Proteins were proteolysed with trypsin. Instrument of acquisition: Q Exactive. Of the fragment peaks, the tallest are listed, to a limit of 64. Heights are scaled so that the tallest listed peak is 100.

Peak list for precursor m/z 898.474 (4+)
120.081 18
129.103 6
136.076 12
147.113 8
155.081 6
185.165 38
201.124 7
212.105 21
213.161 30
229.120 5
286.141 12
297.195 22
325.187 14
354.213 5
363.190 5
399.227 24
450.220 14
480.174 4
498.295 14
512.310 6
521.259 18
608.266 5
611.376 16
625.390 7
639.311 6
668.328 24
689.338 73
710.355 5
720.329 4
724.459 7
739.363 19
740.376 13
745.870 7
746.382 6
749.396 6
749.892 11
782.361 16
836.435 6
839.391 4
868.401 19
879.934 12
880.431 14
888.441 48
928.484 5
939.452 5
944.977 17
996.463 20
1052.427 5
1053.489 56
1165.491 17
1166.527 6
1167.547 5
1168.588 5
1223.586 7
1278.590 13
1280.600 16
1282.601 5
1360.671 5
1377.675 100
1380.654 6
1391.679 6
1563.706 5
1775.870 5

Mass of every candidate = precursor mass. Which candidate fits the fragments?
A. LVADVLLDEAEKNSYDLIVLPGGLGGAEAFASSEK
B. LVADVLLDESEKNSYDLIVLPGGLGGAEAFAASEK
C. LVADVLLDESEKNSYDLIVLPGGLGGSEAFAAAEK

Selected: A, LVADVLLDEAEKNSYDLIVLPGGLGGAEAFASSEK. b and y ions with a match: 25 for A, 7 for B and 6 for C.

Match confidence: 0.99
Interpreted peaks:
120.081	immonium F
129.103	y(1)-H2O
136.076	immonium Y
147.113	y(1)
155.081	int. PG
185.165	a(2)
201.124	int. LD-CO
212.105	int. PGG
213.161	b(2)
229.120	int. LD
286.141	int. VAD
325.187	int. LPGG
363.190	y(3)
399.227	b(4)
450.220	y(4)
480.174	int. NSYD
498.295	b(5)
521.259	y(5)
611.376	b(6)
668.328	y(6)
689.338	y(15)(2+)
724.459	b(7)
739.363	y(7)
740.376	b(14)-H2O(2+)
745.870	y(16)(2+)
749.396	b(14)(2+)
868.401	y(8)
879.934	b(16)-NH3(2+)
880.431	b(16)-NH3(2+) 13C
888.441	b(16)(2+)
939.452	y(9)
944.977	b(17)(2+)
996.463	y(10)
1053.489	y(11)
1168.588	b(11)
1223.586	y(13)
1280.600	y(14)
1377.675	y(15)
1775.870	b(16)